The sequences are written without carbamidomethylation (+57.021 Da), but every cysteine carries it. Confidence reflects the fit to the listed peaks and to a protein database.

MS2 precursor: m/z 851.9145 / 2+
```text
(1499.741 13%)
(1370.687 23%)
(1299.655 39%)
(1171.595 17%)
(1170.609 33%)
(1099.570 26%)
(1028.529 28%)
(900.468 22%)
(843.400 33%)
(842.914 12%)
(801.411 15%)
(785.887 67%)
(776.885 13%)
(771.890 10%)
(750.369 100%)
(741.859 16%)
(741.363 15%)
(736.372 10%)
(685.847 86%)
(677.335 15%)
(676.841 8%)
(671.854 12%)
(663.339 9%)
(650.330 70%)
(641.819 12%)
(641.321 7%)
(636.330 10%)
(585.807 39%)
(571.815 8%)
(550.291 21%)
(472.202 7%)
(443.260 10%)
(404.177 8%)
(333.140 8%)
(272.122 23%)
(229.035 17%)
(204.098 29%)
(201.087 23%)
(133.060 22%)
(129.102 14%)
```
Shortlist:
1. KGEKKDDVQAAEAEAN: almost certain
Modifications: none
Formula: C69H115N21O29
Calculated monoisotopic mass: 1701.8170 Da
Precursor error: -1.5 ppm
Share of listed intensity explained: 86%
Bonds covered: 9 of 15
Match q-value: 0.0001
Neutral mass: 1701.814 Da
Stretches of unproven order: K1-K4, K5-D7, V8-Q9
Assignments: y1 133.060, y2 204.098, y3 333.140, y4 404.177, b4 443.260, b7 801.411, b9 1028.529, b10 1099.570, b10++ 550.291, b11 1170.609, b11++ 585.807, b12 1299.655, b12++ 650.330, b13 1370.687, b13++ 685.847, b14 1499.741, b14++ 750.369, b15++ 785.887, b12-H2O++ 641.321, b12-NH3++ 641.819, b13-H2O++ 676.841, b13-NH3++ 677.335, b14-H2O++ 741.363, b14-NH3++ 741.859, b15-H2O++ 776.885, prec-H2O++ 842.914, prec-NH3++ 843.400, internal AE 201.087, internal AAE 272.122

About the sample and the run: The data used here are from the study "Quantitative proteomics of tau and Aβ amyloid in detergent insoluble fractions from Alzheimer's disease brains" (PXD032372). Source species: Homo sapiens. Experimental condition: material: frontal cortex; clinical group: Alzheimer's disease. enzyme=Lys-N. Acquired on Orbitrap Eclipse with HCD.